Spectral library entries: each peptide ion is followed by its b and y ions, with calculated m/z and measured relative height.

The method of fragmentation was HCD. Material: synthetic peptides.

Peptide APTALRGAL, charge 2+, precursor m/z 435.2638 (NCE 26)
(132.102,4) "y1",
(169.097,15) "b2",
(270.145,5) "b3",
(300.695,1) "y6++",
(334.198,3) "b7++",
(341.182,2) "b4",
(351.219,3) "y7++",
(369.716,4) "b8++",
(399.745,100) "y8++",
(416.262,4) "y4",
(529.346,14) "y5",
(600.383,25) "y6",
(610.367,1) "b6",
(667.389,1) "b7",
(701.430,51) "y7",
(738.426,3) "b8",
(798.483,6) "y8"

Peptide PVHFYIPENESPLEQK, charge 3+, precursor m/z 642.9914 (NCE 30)
(147.113,16) "y1",
(275.171,17) "y2",
(307.679,13) "y5++",
(322.663,4) "b5++",
(334.187,21) "b3",
(404.214,6) "y3",
(427.732,5) "b7++",
(481.256,27) "b4",
(517.298,4) "y4",
(549.274,4) "b9++",
(585.786,50) "y10++",
(614.351,73) "y5",
(644.319,92) "b5",
(701.383,54) "y6",
(757.403,100) "b6",
(830.425,15) "y7",
(944.468,39) "y8",
(983.499,13) "b8",
(1073.511,12) "y9",
(1170.564,16) "y10"

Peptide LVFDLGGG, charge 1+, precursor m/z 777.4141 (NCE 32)
(133.061,4) "y2",
(190.082,16) "y3",
(213.160,100) "b2",
(303.166,23) "y4",
(360.228,8) "b3",
(418.193,6) "y5",
(475.255,76) "b4",
(565.262,12) "y6",
(588.339,5) "b5",
(645.361,2) "b6"

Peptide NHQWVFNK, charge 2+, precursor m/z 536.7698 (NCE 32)
(147.113,27) "y1",
(252.109,100) "b2",
(261.156,43) "y2",
(283.627,2) "b4++",
(333.161,1) "b5++",
(380.168,40) "b3",
(408.224,44) "y3",
(479.748,30) "y7++",
(507.293,16) "y4",
(566.247,33) "b4",
(665.315,31) "b5",
(693.372,26) "y5",
(812.384,12) "b6",
(821.430,24) "y6",
(926.427,3) "b7"

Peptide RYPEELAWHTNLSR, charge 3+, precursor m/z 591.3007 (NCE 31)
(175.119,12) "y1",
(364.196,54) "y6++",
(394.701,8) "b6++",
(457.236,17) "y7++",
(489.278,25) "y4",
(492.754,8) "y8++",
(546.267,12) "b4",
(590.326,100) "y5",
(642.312,8) "b10++",
(675.310,54) "b5",
(727.385,71) "y6",
(788.394,29) "b6",
(859.431,75) "b7",
(913.464,25) "y7",
(984.501,12) "y8",
(1045.510,46) "b8"

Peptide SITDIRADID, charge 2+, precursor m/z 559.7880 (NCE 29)
(134.045,5) "y1",
(201.123,29) "b2",
(247.129,2) "y2",
(302.171,3) "b3",
(379.214,1) "b7++",
(417.198,2) "b4",
(436.727,1) "b8++",
(589.294,6) "y5",
(686.383,2) "b6",
(702.378,33) "y6",
(817.405,20) "y7",
(872.447,19) "b8",
(918.453,100) "y8",
(985.531,3) "b9"

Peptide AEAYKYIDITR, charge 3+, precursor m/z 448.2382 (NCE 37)
(175.119,23) "y1",
(201.087,31) "b2",
(272.124,5) "b3",
(276.167,14) "y2",
(389.251,49) "y3",
(454.764,5) "y7++",
(504.278,42) "y4",
(536.295,2) "y8++",
(617.362,47) "y5",
(726.346,2) "b6",
(780.425,100) "y6",
(908.520,27) "y7",
(1071.583,2) "y8"

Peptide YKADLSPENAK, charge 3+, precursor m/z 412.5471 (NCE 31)
(147.113,30) "y1",
(218.150,11) "y2",
(239.618,3) "b4++",
(279.648,53) "y5++",
(292.166,7) "b2",
(323.164,2) "y6++",
(332.193,26) "y3",
(339.676,1) "b6++",
(363.203,2) "b3",
(461.235,23) "y4",
(478.230,19) "b4",
(558.288,100) "y5",
(591.314,13) "b5",
(645.320,7) "y6",
(678.346,2) "b6"

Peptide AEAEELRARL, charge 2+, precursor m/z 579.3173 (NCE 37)
(132.102,5) "y1",
(201.087,100) "b2",
(272.124,25) "b3",
(314.716,30) "y5++",
(359.240,15) "y3",
(379.238,20) "y6++",
(401.167,5) "b4",
(479.277,70) "y8++",
(513.770,20) "b9++",
(543.799,5) "y9++",
(799.394,10) "b7"

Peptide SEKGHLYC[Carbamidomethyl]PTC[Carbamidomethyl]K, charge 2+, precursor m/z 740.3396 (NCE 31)
(147.113,18) "y1",
(217.082,14) "b2",
(307.143,77) "y2",
(345.177,9) "b3",
(402.198,23) "b4",
(408.191,14) "y3",
(488.221,9) "b8++",
(505.244,95) "y4",
(539.257,36) "b5",
(539.744,9) "y8++",
(568.255,14) "y9++",
(587.271,14) "b10++",
(632.302,100) "y10++",
(652.341,45) "b6",
(665.275,55) "y5",
(667.287,18) "b11++",
(696.824,9) "y11++",
(815.405,36) "b7",
(828.338,73) "y6",
(941.422,64) "y7",
(975.435,50) "b8",
(1078.481,32) "y8",
(1135.502,64) "y9",
(1173.536,14) "b10",
(1263.597,9) "y10",
(1333.566,9) "b11"

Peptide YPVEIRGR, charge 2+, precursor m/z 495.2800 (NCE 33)
(175.119,13) "y1",
(232.140,5) "y2",
(251.166,6) "y4++",
(261.123,10) "b2",
(315.688,1) "y5++",
(360.192,2) "b3",
(365.222,5) "y6++",
(388.242,2) "y3",
(413.748,100) "y7++",
(489.234,4) "b4",
(501.326,10) "y4",
(630.368,11) "y5",
(729.437,15) "y6",
(758.420,2) "b6",
(815.441,2) "b7",
(826.489,8) "y7"

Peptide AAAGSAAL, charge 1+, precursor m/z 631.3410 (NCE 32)
(132.102,4) "y1",
(143.081,37) "b2",
(203.139,29) "y2",
(214.119,27) "b3",
(271.140,26) "b4",
(274.176,7) "y3",
(358.172,100) "b5",
(361.208,4) "y4",
(429.209,80) "b6",
(489.267,16) "y6",
(500.246,22) "b7"